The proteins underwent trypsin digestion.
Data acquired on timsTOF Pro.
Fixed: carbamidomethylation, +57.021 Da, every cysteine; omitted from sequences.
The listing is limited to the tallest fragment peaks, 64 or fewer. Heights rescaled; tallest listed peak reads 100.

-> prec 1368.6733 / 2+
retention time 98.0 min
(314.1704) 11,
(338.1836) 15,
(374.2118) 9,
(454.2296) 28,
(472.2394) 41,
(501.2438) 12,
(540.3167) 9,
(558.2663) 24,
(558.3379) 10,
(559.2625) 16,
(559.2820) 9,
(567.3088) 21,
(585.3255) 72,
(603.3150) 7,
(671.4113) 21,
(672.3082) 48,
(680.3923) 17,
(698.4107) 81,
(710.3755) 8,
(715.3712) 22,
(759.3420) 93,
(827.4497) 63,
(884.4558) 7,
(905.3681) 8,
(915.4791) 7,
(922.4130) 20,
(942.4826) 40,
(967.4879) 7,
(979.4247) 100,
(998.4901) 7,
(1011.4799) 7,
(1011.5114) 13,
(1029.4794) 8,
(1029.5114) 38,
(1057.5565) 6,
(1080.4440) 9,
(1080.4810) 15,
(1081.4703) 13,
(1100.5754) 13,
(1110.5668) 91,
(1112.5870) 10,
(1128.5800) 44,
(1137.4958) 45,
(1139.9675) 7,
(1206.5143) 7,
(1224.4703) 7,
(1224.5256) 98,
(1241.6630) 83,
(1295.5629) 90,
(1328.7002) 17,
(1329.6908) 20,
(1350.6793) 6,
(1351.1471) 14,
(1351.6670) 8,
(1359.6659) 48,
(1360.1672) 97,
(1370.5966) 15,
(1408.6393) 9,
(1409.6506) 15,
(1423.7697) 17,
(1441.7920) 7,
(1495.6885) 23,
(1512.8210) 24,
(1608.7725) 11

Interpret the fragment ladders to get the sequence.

Given a precursor m/z of 1368.6733 and a charge of 2+, the neutral mass equals 2735.332 Da.

Beginning at water plus a proton (19.018), read the y ions from the C-terminus:
y2 338.1836: +319.1658 = perhaps R + Y (order unknown)
y3 501.2438: +163.0602 = Y
y4 558.2663: +57.0225 = G
y5 672.3082: +114.0419 = N
y6 759.3420: +87.0338 = S
y7 922.4130: +163.0710 = Y
y8 979.4247: +57.0117 = G
y9 1080.4810: +101.0563 = T
y10 1137.4958: +57.0148 = G
y11 1224.5256: +87.0298 = S
y12 1295.5629: +71.0373 = A
y13 1408.6393: +113.0764 = L/I
y14 1495.6885: +87.0492 = S
y15 1608.7725: +113.0840 = L/I
The whole peptide (MH+) lies 1127.57 above the last y ion, matching a stretch of undetermined residues

The b-ion series, read from the N-terminus, with a start of 1.007 (one proton):
b? 472.2394: +471.2321 = a stretch of undetermined residues
b? 585.3255: +113.0861 = L/I
b? 698.4107: +113.0852 = L/I
b? 827.4497: +129.0390 = E
b? 942.4826: +115.0329 = D
b? 1029.5114: +87.0288 = S
b? 1128.5800: +99.0686 = V
b? 1241.6630: +113.0830 = L/I
b? 1328.7002: +87.0372 = S
b? 1441.7920: +113.0918 = L/I
b? 1512.8210: +71.0290 = A

Partial sequence: <gap 471.2321>LLEDSVLSLASGTGYSNGY<gap 319.1658>. L = Leu or Ile.

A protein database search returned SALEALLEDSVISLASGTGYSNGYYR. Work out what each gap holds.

SALEA accounts for the 471.2321 gap (calc. 471.233).
YR accounts for the 319.1658 gap (calc. 319.164).
Total: 2735.329 Da calculated, 2735.332 Da from the precursor.

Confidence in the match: confident
Peak annotations: 979.4247 [y8]; 1224.5256 [y11]; 1360.1672 [precursor-NH3^2+]; 759.3420 [y6]; 1110.5668 [b11-H2O]; 1295.5629 [y12]; 1241.6630 [b12]; 698.4107 [b7]; 585.3255 [b6]; 827.4497 [b8]; 672.3082 [y5]; 1359.6659 [precursor-H2O^2+]; 1137.4958 [y10]; 1128.5800 [b11]; 472.2394 [b5]; 942.4826 [b9]; 1029.5114 [b10]; 454.2296 [b5-H2O]; 558.2663 [y4]; 1512.8210 [b15]; 1495.6885 [y14]; 567.3088 [b6-H2O]; 922.4130 [y7]; 680.3923 [b7-H2O]; 1328.7002 [b13]; 1423.7697 [b14-H2O]; 1080.4810 [y9]; 338.1836 [y2]; 1409.6506 [y13 M+1]; 1011.5114 [b10-H2O]; 501.2438 [y3]; 1608.7725 [y15]; 314.1704 [int ALE]; 1408.6393 [y13]; 905.3681 [y7-NH3]; 1206.5143 [y11-H2O]; 1441.7920 [b14]